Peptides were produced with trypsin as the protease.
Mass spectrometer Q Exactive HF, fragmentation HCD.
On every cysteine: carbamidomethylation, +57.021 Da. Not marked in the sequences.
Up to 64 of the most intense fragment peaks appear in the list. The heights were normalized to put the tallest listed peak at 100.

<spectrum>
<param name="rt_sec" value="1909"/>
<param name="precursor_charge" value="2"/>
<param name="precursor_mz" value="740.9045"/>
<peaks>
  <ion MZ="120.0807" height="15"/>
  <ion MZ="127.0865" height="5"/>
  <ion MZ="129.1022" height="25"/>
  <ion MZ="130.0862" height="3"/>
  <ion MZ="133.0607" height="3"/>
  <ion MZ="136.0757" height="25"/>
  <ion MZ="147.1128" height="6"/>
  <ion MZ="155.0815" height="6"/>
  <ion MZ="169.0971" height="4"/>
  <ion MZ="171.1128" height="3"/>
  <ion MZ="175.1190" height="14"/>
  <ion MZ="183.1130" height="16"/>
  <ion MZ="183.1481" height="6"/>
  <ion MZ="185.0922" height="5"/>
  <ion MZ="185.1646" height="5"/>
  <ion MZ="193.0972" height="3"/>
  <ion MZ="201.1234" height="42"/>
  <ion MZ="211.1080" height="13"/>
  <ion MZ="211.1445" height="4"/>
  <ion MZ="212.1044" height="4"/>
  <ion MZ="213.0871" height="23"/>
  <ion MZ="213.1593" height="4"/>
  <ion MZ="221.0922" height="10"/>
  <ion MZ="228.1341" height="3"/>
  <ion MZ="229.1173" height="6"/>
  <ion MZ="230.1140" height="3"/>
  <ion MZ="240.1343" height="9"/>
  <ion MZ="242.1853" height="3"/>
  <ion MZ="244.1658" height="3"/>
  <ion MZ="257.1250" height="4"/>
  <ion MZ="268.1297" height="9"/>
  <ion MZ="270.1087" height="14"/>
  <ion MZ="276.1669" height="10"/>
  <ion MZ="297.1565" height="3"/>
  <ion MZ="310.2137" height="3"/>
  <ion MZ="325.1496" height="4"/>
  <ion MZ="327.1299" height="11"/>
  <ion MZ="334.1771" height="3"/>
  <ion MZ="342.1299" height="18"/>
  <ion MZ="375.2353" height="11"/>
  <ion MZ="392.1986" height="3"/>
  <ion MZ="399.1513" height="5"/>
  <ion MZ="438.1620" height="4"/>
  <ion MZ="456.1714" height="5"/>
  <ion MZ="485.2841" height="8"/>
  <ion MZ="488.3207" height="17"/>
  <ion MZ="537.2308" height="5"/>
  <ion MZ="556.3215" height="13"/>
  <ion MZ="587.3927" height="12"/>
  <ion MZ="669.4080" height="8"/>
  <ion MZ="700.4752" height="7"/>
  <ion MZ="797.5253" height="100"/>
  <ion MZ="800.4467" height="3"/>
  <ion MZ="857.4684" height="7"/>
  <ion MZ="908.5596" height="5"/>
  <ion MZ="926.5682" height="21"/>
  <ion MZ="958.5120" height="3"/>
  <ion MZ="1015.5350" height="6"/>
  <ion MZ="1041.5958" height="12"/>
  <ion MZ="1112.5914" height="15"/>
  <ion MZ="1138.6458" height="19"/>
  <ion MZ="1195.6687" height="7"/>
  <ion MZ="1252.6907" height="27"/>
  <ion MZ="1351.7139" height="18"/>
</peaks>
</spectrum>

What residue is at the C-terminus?
Arginine, symbol R.

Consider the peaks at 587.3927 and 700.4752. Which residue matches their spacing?
The step is 113.0825; leucine or isoleucine (L/I) has residue mass 113.0841 and matches it.

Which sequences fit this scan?
EVGGPDEPIVLVTR (prob. 99%)

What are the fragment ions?
175.1190 → y1
276.1669 → y2
375.2353 → y3
488.3207 → y4
587.3927 → y5
700.4752 → y6
797.5253 → y7
926.5682 → y8
1041.5958 → y9
1138.6458 → y10
1195.6687 → y11
1252.6907 → y12
229.1173 → b2
908.5596 → y8-H2O
211.1080 → b2-H2O
268.1297 → b3-H2O
325.1496 → b4-H2O
537.2308 → b6-H2O
201.1234 → a2
127.0865 → GP-CO internal
155.0815 → GP internal
183.1481 → PI-CO internal
185.0922 → PD-CO internal
185.1646 → IV-CO internal
211.1445 → PI internal
212.1044 → GGP internal
213.0871 → PD internal
213.1593 → IV internal
270.1087 → GPD internal
310.2137 → PIV internal
327.1299 → GGPD internal
342.1299 → PDE internal
399.1513 → GPDE internal

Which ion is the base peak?
m/z 797.5253 is due to y7, that is, the last 7 residues (PIVLVTR), charge 1+.

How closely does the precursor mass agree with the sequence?
Theory gives m/z 740.9039; the error is then +0.8 ppm.

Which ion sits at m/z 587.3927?
mz=587.3927; ion=y5; description=the last 5 residues (VLVTR), charge 1+

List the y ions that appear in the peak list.
y1, y2, y3, y4, y5, y6, y7, y8, y9, y10, y11 and y12.